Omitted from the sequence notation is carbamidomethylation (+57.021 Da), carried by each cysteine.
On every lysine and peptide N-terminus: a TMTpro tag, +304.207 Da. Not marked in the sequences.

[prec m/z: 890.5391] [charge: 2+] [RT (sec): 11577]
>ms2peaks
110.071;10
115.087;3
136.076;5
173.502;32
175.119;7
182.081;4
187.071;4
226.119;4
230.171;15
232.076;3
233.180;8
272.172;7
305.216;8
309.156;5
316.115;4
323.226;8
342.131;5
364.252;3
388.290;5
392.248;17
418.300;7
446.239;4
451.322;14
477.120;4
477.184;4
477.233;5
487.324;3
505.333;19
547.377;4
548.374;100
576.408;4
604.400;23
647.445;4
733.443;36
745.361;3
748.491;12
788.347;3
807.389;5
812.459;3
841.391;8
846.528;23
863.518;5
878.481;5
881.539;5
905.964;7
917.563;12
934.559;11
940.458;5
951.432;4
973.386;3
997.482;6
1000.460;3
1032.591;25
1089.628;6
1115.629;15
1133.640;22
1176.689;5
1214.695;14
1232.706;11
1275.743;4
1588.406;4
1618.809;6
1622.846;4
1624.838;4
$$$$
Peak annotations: y(1) +K 451.322; y(2) +P 548.374; y(3) +V 647.445; y(4) +T 748.491; y(5) +D 863.518; y(6) +A 934.559; y(8) +EI 1176.689; y(9) +V 1275.743; b(1) +S 392.248; b(2) +L 505.333; b(3) +V 604.400; b(4) +E 733.443; b(5) +I 846.528; b(6) +A 917.563; b(7) +D 1032.591; b(8) +T 1133.640; b(9) +V 1232.706; b(2)-H2O 487.324; b(8)-H2O 1115.629; b(9)-H2O 1214.695; a(1) 364.252; a(3) 576.408; precursor-H2O++ 881.539; AD internal 187.071; intact tag 305.216
Proposed peptide: SLVEIADTVPK
Probability: 99%
Competing matches: -
Chemical formula: C68[13C]14H140N14[15N]4O24 | Matched intensity: 63% | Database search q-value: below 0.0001 | Measured neutral mass: 1779.064 Da

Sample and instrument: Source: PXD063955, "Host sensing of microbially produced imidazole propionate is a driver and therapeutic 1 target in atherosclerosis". Taxonomy: Mus musculus. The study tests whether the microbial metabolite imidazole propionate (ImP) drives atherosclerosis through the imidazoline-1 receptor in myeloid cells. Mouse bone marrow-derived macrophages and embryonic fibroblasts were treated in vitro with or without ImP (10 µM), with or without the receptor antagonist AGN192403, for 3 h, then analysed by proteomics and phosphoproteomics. The protease used was trypsin. The measurements used Orbitrap Fusion as the mass spectrometer and HCD for fragmentation.